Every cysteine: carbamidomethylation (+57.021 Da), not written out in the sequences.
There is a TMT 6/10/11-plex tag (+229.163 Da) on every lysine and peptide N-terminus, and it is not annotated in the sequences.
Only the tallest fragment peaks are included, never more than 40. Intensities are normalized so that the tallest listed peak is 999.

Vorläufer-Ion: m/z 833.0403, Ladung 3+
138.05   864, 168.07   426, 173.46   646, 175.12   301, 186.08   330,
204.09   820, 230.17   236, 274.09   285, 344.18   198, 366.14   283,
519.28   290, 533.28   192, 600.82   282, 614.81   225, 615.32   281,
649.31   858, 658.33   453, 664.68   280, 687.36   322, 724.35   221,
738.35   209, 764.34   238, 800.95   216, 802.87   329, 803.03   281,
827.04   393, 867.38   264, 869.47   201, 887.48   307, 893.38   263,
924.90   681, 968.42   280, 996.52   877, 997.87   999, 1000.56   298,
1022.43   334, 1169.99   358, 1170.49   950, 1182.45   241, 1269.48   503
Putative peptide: KTGCCYSCEEDSCQVR
Conf.: 99%
Mods: only the fixed ones
Calculated mass: 2496.0907 Da
Mass error: +3.3 ppm
Explained intensity: 39%
Backbone bonds with an ion: 9 of 15
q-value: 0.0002
Source protein: Mucin-5B (MUC5B, Q9HC84)
Residues: 5646-5661
Protein's organism: Homo sapiens
Residues whose order the peaks leave open: K1-C5, C13-V15
Peak identities:
175.12 → y1+
230.17 → intact tag
533.28 → b5++
614.81 → b6++
615.32 → b6++ isotope
649.31 → y5+
658.33 → b7++
738.35 → b8++
764.34 → y6+
802.87 → b9++
827.04 → parent-H2O+++
867.38 → b10++
893.38 → y7+
924.90 → b11++
968.42 → b12++
1022.43 → y8+
1182.45 → y9+
1269.48 → y10+

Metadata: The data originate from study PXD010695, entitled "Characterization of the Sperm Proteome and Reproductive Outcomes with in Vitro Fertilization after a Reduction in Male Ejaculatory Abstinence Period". Origin (species): Homo sapiens. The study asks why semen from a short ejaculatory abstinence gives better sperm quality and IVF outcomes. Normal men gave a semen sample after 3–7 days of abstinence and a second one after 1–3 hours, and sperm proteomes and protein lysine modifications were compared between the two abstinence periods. Sample details: material: sperm from semen; clinical group: normal. Digestion of the proteins employed trypsin. The instrument in this experiment was Orbitrap Fusion; ions were fragmented by HCD.